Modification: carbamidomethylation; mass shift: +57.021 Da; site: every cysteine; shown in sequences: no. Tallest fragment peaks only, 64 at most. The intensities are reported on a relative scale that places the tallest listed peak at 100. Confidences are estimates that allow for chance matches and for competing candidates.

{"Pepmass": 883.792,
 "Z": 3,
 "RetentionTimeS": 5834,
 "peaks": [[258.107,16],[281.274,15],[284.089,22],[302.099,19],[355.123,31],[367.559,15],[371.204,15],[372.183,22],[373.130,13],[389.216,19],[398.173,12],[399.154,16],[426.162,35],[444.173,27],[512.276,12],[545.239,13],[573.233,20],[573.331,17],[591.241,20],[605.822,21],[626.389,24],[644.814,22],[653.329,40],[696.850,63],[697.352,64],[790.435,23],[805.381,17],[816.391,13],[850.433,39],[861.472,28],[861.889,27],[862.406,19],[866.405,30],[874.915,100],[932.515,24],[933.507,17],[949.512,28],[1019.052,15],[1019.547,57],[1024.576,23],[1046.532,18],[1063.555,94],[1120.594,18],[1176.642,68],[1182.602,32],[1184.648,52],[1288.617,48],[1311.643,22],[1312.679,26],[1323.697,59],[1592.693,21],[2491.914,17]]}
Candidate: KGDIVIGNLNWQEYSAASESALRK 0.90
Explained intensity: 21%
Backbone bonds with an ion: 9 of 23
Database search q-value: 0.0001
Source protein: Oxidoreductase (BATR1942_01325, A0ABM5LU34)
Organism: Bacillus atrophaeus
Measured neutral mass: 2648.354 Da
Order not shown by the fragments: K1-I6, G7-N10, S18-K24
Explained peaks:
mz,ion
1019.547,y10
850.433,b15-H2O²⁺
1182.602,y11
861.472,y8
861.889,y15-NH3²⁺
932.515,y9
626.389,b6
1024.576,b10
790.435,y7
1311.643,y12
605.822,b11²⁺

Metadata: Organism: Bacillus atrophaeus ATCC 9372. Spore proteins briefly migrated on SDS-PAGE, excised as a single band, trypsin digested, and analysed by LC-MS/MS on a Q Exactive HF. Protease: trypsin. Data acquired on Q Exactive HF.